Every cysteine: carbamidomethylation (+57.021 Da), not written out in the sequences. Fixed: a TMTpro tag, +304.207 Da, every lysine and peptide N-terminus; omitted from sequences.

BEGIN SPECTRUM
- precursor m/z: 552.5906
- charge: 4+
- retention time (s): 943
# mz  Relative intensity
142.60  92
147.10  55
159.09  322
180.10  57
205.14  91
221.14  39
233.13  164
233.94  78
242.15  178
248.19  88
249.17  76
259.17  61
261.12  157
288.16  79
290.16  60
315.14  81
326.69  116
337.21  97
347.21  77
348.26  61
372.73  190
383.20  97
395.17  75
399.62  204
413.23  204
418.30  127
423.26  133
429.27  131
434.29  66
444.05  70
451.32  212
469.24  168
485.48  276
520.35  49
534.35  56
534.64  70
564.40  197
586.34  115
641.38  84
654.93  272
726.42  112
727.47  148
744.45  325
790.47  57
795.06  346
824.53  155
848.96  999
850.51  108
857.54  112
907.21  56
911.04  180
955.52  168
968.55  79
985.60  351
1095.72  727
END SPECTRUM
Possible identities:
#1 LTGPALQWVIPYIK (confident)
Modifications: only the fixed ones | Formula: C95[13C]14H173N19[15N]4O24 | Theoretical neutral mass: 2206.3375 Da | Share of listed intensity explained: 23% | Backbone bonds with an ion: 8 of 13 | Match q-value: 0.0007 | Residues the ladder does not order: T2-A5, W8-I10
Fragment assignments: 159.09 imm. W, 418.30 b1, 434.29 y1-NH3, 451.32 y1, 564.40 y2, 727.47 y3, 744.45 b5, 824.53 y4, 857.54 b6, 985.60 b7

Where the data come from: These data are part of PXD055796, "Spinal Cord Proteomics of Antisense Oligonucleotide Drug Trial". The sample was obtained from Homo sapiens. Experimental condition: run type: fraction series; material: spinal cord tissue; extract: high-pH reversed-phase peptide fraction; fraction: 60. Enzymatic digestion was performed using trypsin. Which instrument and fragmentation? Orbitrap Astral and HCD.